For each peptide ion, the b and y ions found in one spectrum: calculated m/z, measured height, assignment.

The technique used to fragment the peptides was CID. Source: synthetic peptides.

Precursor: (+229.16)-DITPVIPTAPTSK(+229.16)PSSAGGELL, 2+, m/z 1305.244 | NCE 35
458.281:10 <b2>
559.329:29 <b3>
656.382:3 <b4>
755.450:46 <b5>
830.425:8 <y9>
868.534:73 <b6>
871.480:4 <y16++>
890.535:5 <b13++>
965.587:1 <b7>
982.577:3 <b15++>
1026.093:5 <b16++>
1061.612:7 <b17++>
1066.635:5 <b8>
1076.607:1 <y20++>
1090.122:3 <b18++>
1118.633:2 <b19++>
1137.672:12 <b9>
1183.154:17 <b20++>
1187.683:5 <y10>
1239.696:6 <b21++>
1274.715:4 <y11>
1335.772:1 <b11>
1375.763:2 <y12>
1472.816:43 <y13>
1543.853:10 <y14>
1644.901:3 <y15>
1741.953:100 <y16>
1780.062:7 <b13>
1855.037:10 <y17>

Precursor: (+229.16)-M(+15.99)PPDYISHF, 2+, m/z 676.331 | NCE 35
303.145:33 <y2>
377.206:21 <b1>
390.177:29 <y3>
391.179:3 <y6++>
439.706:1 <y7++>
474.258:2 <b2>
488.232:2 <y8++>
503.261:6 <y4>
571.311:17 <b3>
593.792:100 <b8++>
666.325:43 <y5>
686.338:36 <b4>
781.352:2 <y6>
849.401:22 <b5>
878.404:2 <y7>
962.485:63 <b6>
975.457:32 <y8>
1049.517:70 <b7>

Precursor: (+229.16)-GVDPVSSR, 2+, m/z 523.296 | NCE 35
175.119:2 <y1>
386.260:2 <b2>
501.287:100 <b3>
545.304:95 <y5>
697.408:4 <b5>
784.440:1 <b6>
871.472:2 <b7>

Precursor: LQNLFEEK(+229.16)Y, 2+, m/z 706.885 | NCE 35
242.150:5 <b2>
356.193:7 <b3>
469.277:9 <b4>
539.339:13 <y2>
586.313:4 <y7++>
616.345:100 <b5>
650.343:3 <y8++>
668.382:16 <y3>
745.388:4 <b6>
797.424:25 <y4>
874.430:4 <b7>
944.493:36 <y5>
1057.577:7 <y6>
1171.620:16 <y7>

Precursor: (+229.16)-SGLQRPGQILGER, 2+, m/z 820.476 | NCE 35
317.202:5 <b1>
361.183:3 <y3>
374.224:5 <b2>
474.267:8 <y4>
487.308:11 <b3>
527.304:5 <b8++>
577.325:3 <y10++>
583.846:8 <b9++>
587.351:9 <y5>
615.366:17 <b4>
633.867:3 <y11++>
640.388:14 <b10++>
662.378:9 <y12++>
668.899:6 <b11++>
715.410:11 <y6>
733.420:100 <b12++>
771.467:45 <b5>
772.431:18 <y7>
868.520:3 <b6>
869.484:77 <y8>
925.542:3 <b7>
1025.585:5 <y9>
1053.600:8 <b8>
1153.644:3 <y10>
1166.684:6 <b9>
1266.728:2 <y11>
1279.768:9 <b10>
1336.790:3 <b11>
1465.832:89 <b12>

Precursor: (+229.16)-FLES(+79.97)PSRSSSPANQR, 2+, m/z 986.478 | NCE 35
303.178:2 <y2>
377.239:22 <b1>
380.191:1 <y7++>
417.220:7 <y3>
488.258:17 <y4>
490.323:29 <b2>
501.757:11 <y9++>
545.273:5 <y10++>
563.778:9 <b7++>
585.310:54 <y5>
607.294:8 <b8++>
619.365:88 <b3>
650.810:7 <b9++>
672.342:48 <y6>
677.299:11 <y12++>
694.326:3 <b10++>
741.820:28 <y13++>
742.853:40 <b11++>
759.374:28 <y7>
778.371:6 <b12++>
786.364:27 <b4>
798.362:86 <y14++>
835.393:46 <b13++>
846.406:48 <y8>
883.416:89 <b5>
899.422:80 <b14++>
970.448:100 <b6>
1002.508:23 <y9>
1089.540:8 <y10>
1126.550:37 <b7>
1186.592:60 <y11>
1213.582:23 <b8>
1300.614:88 <b9>
1353.591:45 <y12>
1387.646:16 <b10>
1482.633:10 <y13>
1484.698:5 <b11>
1555.735:5 <b12>
1595.717:20 <y14>
1669.778:5 <b13>
1797.837:14 <b14>

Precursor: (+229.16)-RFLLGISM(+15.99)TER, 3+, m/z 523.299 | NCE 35
175.119:33 <y1>
465.310:33 <b6++>
508.826:33 <b7++>
639.277:33 <y5>
697.389:100 <b10++>

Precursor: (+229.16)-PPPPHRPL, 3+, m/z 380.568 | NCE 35
132.102:1 <y1>
229.155:7 <y2>
261.661:19 <y4++>
310.187:12 <y5++>
327.223:42 <b1>
358.714:12 <y6++>
385.256:5 <y3>
424.276:7 <b2>
456.274:6 <b6++>
504.801:8 <b7++>
521.328:1 <b3>
522.315:41 <y4>
619.367:100 <y5>
716.420:5 <y6>

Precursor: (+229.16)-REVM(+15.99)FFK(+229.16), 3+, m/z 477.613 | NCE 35
258.161:33 <b2++>
335.710:17 <y3++>
376.276:100 <y1>
381.212:17 <b4++>
523.344:100 <y2>
670.413:67 <y3>

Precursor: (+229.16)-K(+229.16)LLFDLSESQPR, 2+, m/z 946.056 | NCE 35
400.230:5 <y3>
487.262:22 <y4>
587.428:18 <b1>
594.891:2 <b6++>
596.304:1 <y10++>
616.305:1 <y5>
638.407:3 <b7++>
652.846:5 <y11++>
700.512:19 <b2>
702.929:7 <b8++>
703.337:7 <y6>
746.445:7 <b9++>
810.474:18 <b10++>
813.596:12 <b3>
816.421:94 <y7>
859.000:5 <b11++>
931.448:8 <y8>
960.665:8 <b4>
1075.692:100 <b5>
1078.516:11 <y9>
1188.776:5 <b6>
1191.600:14 <y10>
1275.808:3 <b7>
1304.684:16 <y11>
1404.850:20 <b8>
1491.882:3 <b9>
1619.941:8 <b10>
1716.994:7 <b11>